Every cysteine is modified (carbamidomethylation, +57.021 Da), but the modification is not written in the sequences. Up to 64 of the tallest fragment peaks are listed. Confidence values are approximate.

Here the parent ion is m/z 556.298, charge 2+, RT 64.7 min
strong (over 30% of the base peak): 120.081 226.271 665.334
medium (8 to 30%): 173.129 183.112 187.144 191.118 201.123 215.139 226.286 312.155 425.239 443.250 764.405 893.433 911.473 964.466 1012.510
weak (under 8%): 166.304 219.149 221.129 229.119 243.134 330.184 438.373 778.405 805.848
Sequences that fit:
  VTFVGQGFTR, 0.90
Share of listed intensity explained: 47%; Bond coverage: 4 of 9; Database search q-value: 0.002; Observed mass: 1110.581 Da; Stretches of unproven order: G5-R10
Matched peaks: imm. F at 120.081 | a2+ at 173.129 | b2-H2O+ at 183.112 | b2+ at 201.123 | b3-H2O+ at 330.184 | y6+ at 665.334 | y7+ at 764.405 | y8+ at 911.473 | y9+ at 1012.510

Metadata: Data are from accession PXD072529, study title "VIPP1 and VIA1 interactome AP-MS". Species in the dataset: Synechocystis sp. PCC 6803 and Chlamydomonas reinhardtii. The sample: extract: co-immunoprecipitation eluate, in-gel trypsin digest. The digesting enzyme was trypsin. The fragments were produced by HCD.